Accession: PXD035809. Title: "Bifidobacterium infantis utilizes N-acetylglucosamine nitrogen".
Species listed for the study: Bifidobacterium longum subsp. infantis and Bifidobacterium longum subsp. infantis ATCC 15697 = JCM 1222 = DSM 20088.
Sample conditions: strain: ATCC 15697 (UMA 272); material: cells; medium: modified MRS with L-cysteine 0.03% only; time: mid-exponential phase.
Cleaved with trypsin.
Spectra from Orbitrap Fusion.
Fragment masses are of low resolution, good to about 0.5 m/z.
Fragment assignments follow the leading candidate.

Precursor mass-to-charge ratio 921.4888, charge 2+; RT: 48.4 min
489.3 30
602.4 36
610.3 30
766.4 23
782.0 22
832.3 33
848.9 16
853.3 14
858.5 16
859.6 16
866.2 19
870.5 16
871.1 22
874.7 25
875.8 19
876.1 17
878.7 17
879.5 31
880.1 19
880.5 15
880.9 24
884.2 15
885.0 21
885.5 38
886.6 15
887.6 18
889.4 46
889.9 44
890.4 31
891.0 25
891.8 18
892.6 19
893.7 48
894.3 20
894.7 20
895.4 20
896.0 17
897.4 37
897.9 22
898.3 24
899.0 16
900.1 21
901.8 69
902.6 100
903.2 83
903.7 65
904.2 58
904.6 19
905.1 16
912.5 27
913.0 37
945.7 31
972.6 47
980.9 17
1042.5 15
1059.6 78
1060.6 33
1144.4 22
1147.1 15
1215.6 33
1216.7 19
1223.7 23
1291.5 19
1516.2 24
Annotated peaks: 489.3 (y4); 602.4 (y5); 610.3 (b6-NH3); 766.4 (b8-NH3); 870.5 (b9); 912.5 (p-H2O^2); 972.6 (y9); 1042.5 (b11); 1059.6 (y10); 1060.6 (y10 isotope); 1215.6 (y12); 1216.7 (y12 isotope); 1223.7 (b13-NH3)
Plausible peptides:
#1 QIAENAGVSGDVVINTVR, 0.90
Calculated monoisotopic mass: 1840.9643 Da | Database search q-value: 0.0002 | Residues whose order the peaks leave open: Q1-A6, G7-V8, G10-D11, N15-R18